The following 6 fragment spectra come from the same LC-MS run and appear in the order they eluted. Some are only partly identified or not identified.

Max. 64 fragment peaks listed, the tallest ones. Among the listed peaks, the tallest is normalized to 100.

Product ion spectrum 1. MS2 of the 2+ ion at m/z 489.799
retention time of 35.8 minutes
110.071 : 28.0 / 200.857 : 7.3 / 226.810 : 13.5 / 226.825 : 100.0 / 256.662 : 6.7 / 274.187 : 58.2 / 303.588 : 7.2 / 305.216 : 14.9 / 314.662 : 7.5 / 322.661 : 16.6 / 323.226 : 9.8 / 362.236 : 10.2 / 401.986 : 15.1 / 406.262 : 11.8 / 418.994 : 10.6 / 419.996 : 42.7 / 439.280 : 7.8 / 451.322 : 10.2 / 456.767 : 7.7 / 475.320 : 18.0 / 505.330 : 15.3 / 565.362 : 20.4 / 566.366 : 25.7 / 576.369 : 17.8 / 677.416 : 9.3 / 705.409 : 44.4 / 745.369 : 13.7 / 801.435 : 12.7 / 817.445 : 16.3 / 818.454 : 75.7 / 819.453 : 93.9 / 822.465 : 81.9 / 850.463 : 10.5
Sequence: no reliable match
Neutral mass: 977.583 Da

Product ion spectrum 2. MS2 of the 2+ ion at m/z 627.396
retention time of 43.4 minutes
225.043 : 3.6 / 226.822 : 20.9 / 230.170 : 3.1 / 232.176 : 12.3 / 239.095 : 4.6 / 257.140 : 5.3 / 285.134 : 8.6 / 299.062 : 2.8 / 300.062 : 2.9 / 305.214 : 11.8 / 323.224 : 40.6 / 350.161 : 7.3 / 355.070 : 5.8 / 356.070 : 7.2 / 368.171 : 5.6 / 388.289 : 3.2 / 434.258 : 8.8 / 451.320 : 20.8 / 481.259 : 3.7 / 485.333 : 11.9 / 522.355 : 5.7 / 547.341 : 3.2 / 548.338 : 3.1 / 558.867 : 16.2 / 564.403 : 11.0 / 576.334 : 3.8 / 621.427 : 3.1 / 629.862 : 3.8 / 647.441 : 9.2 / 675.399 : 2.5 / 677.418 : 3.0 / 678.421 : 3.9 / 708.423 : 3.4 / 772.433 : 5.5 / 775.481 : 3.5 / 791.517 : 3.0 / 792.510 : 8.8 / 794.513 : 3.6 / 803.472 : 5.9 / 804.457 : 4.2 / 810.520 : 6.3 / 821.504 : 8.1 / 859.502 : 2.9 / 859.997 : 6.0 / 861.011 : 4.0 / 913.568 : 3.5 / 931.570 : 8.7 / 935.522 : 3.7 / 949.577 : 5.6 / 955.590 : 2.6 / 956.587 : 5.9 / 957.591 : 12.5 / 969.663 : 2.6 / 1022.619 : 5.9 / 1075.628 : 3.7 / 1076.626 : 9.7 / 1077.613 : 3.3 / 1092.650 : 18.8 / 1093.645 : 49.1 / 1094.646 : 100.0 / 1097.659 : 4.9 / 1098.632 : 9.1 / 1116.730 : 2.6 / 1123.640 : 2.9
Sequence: no reliable match
Neutral mass: 1252.777 Da

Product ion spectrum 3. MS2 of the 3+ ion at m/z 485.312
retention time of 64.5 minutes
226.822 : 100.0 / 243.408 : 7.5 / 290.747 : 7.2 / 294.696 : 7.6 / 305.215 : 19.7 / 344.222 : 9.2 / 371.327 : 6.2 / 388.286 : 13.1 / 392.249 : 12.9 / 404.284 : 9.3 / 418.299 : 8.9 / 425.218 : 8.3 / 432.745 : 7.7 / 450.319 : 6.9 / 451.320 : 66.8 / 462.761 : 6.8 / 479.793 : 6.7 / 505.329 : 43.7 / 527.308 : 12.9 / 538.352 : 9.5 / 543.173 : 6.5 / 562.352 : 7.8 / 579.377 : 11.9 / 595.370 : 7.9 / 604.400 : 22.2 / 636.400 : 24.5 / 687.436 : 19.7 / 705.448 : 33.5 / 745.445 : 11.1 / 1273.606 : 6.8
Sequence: [TMTpro]-SLVTLGQK[TMTpro]
How sure: 98%
Molecular formula: C53[13C]14H118N12[15N]4O18
Monoisotopic mass: 1452.9161 Da
Bonds covered: 7 of 7
Neutral mass: 1452.914 Da
Assigned peaks:
ion	m/z
y1	451.32
y2	579.38
y3	636.40
b1	392.25
b2	505.33
b3	604.40
b4	705.45
y2-NH3	562.35
b4-H2O	687.44
cleaved tag	305.22

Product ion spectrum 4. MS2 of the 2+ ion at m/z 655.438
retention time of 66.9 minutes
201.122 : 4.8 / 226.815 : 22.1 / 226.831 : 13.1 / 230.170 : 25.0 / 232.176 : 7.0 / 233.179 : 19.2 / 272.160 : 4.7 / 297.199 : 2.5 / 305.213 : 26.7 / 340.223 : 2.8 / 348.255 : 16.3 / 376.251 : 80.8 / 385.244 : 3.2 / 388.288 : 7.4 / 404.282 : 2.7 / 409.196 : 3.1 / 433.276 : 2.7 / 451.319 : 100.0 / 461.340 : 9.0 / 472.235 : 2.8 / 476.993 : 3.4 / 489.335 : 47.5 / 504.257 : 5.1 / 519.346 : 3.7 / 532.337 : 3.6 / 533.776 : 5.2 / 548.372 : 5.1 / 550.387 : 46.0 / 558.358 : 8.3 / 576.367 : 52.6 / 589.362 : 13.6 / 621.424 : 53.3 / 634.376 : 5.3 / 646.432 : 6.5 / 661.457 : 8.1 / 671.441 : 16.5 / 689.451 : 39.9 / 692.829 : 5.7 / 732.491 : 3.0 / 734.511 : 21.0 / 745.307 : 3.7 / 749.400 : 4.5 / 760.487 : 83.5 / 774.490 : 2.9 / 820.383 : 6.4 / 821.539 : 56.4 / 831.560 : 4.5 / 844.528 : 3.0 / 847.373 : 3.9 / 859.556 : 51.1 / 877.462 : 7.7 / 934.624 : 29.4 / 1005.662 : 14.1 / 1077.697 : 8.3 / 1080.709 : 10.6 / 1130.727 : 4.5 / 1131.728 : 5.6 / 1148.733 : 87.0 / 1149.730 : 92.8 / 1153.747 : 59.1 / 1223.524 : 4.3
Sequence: [TMTpro]-AISLAVK[TMTpro]
How sure: 95%
Molecular formula: C48[13C]14H110N10[15N]4O15
Monoisotopic mass: 1308.8626 Da
Bonds covered: 6 of 6
Neutral mass: 1308.861 Da
Assigned peaks:
ion	m/z
y1	451.32
y2	550.39
y3	621.42
y4	734.51
y5	821.54
y6	934.62
b1	376.25
b2	489.34
b3	576.37
b4	689.45
b5	760.49
b6	859.56
b3-H2O	558.36
b4-H2O	671.44
a1	348.26
a2	461.34
a3	548.37
a4	661.46
a5	732.49
a6	831.56
p-H2O++	646.43
int. IS	201.12
int. SLA	272.16
int. ISLA	385.24
cleaved tag	305.21

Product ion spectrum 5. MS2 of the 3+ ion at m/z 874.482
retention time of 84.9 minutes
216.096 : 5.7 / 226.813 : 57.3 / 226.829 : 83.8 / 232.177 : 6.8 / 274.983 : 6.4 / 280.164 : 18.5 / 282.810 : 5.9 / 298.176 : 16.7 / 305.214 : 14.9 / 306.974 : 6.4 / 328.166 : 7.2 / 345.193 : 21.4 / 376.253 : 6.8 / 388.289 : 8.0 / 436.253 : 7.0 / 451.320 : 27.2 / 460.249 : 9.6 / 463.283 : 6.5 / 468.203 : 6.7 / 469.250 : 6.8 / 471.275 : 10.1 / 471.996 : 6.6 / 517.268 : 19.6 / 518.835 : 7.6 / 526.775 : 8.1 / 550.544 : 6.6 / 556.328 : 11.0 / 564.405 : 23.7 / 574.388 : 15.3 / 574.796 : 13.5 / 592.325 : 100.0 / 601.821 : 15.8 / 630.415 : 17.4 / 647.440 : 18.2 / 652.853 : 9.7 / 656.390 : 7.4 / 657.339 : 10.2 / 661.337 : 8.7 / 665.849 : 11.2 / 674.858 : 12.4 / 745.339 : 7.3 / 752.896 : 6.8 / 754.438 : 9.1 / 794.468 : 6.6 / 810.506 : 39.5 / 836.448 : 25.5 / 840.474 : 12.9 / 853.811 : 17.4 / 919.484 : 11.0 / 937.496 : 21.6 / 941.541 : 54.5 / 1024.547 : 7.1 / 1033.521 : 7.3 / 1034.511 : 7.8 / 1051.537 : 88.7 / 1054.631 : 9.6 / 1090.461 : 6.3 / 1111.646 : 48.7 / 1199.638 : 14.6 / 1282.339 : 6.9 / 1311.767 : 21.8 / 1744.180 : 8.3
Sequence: [TMTpro]-YMWLERSTPVLTM[Oxidation]ELK[TMTpro]
How sure: 50%
Neutral mass: 2620.424 Da
Assigned peaks:
ion	m/z
y1	451.32
y2	564.41
y4	840.47
y5	941.54
y5++	471.28
y6	1054.63
b6++	592.33
int. RST	345.19

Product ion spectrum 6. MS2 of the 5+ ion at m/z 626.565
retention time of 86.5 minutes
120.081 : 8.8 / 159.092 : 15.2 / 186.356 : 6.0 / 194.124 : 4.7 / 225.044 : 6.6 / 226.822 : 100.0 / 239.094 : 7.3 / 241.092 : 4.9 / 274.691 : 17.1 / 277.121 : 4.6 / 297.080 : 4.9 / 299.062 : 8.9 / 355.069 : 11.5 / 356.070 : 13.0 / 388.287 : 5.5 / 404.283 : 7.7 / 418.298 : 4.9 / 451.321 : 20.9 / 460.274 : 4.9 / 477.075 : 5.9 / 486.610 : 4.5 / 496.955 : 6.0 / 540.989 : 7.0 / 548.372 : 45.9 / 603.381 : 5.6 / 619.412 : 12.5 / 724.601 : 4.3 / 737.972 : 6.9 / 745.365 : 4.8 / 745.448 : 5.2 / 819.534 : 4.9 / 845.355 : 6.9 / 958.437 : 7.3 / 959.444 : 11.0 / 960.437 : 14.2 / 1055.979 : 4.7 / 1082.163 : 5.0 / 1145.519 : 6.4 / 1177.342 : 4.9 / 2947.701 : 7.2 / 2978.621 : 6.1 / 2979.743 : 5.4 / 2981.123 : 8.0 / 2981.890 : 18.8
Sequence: unassigned
Neutral mass: 3127.789 Da

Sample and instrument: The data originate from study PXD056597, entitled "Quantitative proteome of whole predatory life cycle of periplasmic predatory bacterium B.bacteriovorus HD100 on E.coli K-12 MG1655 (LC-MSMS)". Sample species: Bdellovibrio bacteriovorus HD100. Sample conditions: strain: HD100 and K-12 MG1655; material: cell pellet; genotype: wild type; medium: Ca/HEPES buffer. Enzyme: trypsin. The measurements were made on Orbitrap Fusion Lumos.